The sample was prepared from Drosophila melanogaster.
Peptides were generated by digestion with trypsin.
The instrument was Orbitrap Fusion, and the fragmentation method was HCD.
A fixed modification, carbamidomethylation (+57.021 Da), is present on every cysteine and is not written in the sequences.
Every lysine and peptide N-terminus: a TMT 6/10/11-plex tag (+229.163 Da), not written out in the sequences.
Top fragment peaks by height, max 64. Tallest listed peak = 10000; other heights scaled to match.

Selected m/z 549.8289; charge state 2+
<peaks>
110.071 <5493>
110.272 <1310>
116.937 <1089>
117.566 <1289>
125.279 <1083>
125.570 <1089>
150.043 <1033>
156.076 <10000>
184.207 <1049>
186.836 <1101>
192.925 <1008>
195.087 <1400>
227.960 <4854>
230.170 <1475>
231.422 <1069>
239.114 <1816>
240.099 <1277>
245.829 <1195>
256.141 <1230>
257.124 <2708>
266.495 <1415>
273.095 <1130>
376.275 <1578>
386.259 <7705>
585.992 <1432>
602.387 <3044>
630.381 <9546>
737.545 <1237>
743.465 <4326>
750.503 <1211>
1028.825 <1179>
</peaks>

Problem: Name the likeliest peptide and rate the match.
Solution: GVPFLVTH
P(correct): 99%
Not ruled out: none

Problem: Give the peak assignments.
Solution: [(156.076, "y1"), (257.124, "y2"), (386.259, "b2"), (630.381, "b4"), (743.465, "b5"), (239.114, "y2-H2O"), (602.387, "a4"), (110.071, "imm H"), (230.170, "intact tag")]